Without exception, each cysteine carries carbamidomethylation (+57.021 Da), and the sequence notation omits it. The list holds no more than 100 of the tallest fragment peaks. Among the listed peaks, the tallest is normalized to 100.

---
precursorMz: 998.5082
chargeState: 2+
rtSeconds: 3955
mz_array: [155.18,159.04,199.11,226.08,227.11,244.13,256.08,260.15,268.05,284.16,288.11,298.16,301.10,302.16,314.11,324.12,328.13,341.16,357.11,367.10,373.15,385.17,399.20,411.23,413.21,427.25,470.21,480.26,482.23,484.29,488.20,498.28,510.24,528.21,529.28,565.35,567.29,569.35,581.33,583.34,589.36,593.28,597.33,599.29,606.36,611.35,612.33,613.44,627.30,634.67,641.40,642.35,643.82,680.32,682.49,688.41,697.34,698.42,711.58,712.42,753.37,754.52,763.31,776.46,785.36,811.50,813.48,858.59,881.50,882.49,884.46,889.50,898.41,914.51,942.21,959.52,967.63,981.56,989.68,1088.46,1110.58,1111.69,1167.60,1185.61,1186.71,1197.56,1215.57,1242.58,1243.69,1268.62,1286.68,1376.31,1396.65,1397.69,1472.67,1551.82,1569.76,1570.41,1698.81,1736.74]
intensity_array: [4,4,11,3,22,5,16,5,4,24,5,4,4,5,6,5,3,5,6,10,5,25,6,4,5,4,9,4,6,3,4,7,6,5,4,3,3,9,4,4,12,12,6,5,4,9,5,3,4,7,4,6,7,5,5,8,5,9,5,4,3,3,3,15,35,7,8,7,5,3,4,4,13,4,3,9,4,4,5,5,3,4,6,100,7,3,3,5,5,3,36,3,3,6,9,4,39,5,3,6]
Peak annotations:
- 155.18: y1
- 302.16: y2
- 373.15: y3
- 488.20: y4
- 589.36: y5
- 688.41: y6
- 858.59: y8
- 959.52: y9
- 480.26: y9++
- 1185.61: y11
- 593.28: y11++
- 1286.68: y12
- 643.82: y12++
- 1472.67: y13
- 1569.76: y14
- 785.36: y14++
- 1698.81: y15
- 898.41: y16++
- 298.16: b3
- 427.25: b4
- 811.50: b7
- 284.16: y2-H2O
- 470.21: y4-H2O
- 1268.62: y12-H2O
- 1551.82: y14-H2O
- 776.46: y14-H2O++
- 399.20: a4
- 1110.58: a10
- 159.04: imm W
- 1186.71: y11 13C
What it could be:
1. LSPEPWTPETGLVTDAFK[+8.0142]	secure, 99%
Elemental formula: C86[13C]6H138N18[15N]2O29; Calculated monoisotopic mass: 1995.0081 Da; Precursor error: -3.1 ppm; Cleavages seen: 14 of 17; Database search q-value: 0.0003; Neutral mass: 1995.002 Da

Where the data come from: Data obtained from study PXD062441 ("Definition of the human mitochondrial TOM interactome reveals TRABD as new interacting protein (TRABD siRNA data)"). The sample under study is from Homo sapiens. The sample: strain: HEK293 Flp-In T-REx; material: whole cell lysate; medium: SILAC DMEM high glucose with 10% dialyzed FBS; time: 72 h after siRNA transfection; silac mix: TRABD siRNA versus non-targeting siRNA. For digestion, trypsin was used. How were the spectra acquired? On Orbitrap Ascend, using HCD. Low-resolution MS/MS; allow 0.5 m/z on fragment masses.